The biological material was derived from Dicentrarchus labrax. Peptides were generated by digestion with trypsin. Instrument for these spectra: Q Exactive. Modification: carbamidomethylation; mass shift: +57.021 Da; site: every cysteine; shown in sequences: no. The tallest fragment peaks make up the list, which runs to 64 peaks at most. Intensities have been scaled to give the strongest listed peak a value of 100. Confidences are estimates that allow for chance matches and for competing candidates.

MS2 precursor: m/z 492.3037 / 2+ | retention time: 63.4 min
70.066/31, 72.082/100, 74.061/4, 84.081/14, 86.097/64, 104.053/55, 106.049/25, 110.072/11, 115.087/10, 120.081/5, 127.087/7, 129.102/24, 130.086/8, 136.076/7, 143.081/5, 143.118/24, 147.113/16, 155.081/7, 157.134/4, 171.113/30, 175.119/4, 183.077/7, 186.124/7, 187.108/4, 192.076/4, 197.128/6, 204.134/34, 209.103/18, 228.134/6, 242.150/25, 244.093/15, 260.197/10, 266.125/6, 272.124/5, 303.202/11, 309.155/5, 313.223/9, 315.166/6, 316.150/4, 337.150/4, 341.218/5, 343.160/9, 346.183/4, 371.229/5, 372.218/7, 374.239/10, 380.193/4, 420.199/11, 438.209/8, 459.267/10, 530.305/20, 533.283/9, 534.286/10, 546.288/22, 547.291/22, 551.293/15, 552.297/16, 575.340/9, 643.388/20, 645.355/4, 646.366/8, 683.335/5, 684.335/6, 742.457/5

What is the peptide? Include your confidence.
LGAVLALNGR (firm)

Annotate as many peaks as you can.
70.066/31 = ?, 72.082/100 = imm. V, 74.061/4 = ?, 84.081/14 = ?, 86.097/64 = imm. L/I, 104.053/55 = ?, 106.049/25 = ?, 110.072/11 = ?, 115.087/10 = ?, 120.081/5 = ?, 127.087/7 = ?, 129.102/24 = ?, 130.086/8 = ?, 136.076/7 = ?, 143.081/5 = ?, 143.118/24 = a2, 147.113/16 = ?, 155.081/7 = ?, 157.134/4 = ?, 171.113/30 = b2, 175.119/4 = y1, 183.077/7 = ?, 186.124/7 = ?, 187.108/4 = ?, 192.076/4 = ?, 197.128/6 = ?, 204.134/34 = ?, 209.103/18 = ?, 228.134/6 = internal GAV, 242.150/25 = b3, 244.093/15 = ?, 260.197/10 = ?, 266.125/6 = ?, 272.124/5 = ?, 303.202/11 = ?, 309.155/5 = ?, 313.223/9 = a4, 315.166/6 = ?, 316.150/4 = ?, 337.150/4 = ?, 341.218/5 = b4, 343.160/9 = ?, 346.183/4 = y3, 371.229/5 = ?, 372.218/7 = ?, 374.239/10 = ?, 380.193/4 = ?, 420.199/11 = ?, 438.209/8 = ?, 459.267/10 = y4, 530.305/20 = y5, 533.283/9 = ?, 534.286/10 = ?, 546.288/22 = ?, 547.291/22 = ?, 551.293/15 = ?, 552.297/16 = ?, 575.340/9 = ?, 643.388/20 = y6, 645.355/4 = ?, 646.366/8 = ?, 683.335/5 = ?, 684.335/6 = ?, 742.457/5 = y7

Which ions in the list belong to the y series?
y1, y3, y4, y5, y6 and y7.

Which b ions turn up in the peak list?
b2, b3 and b4.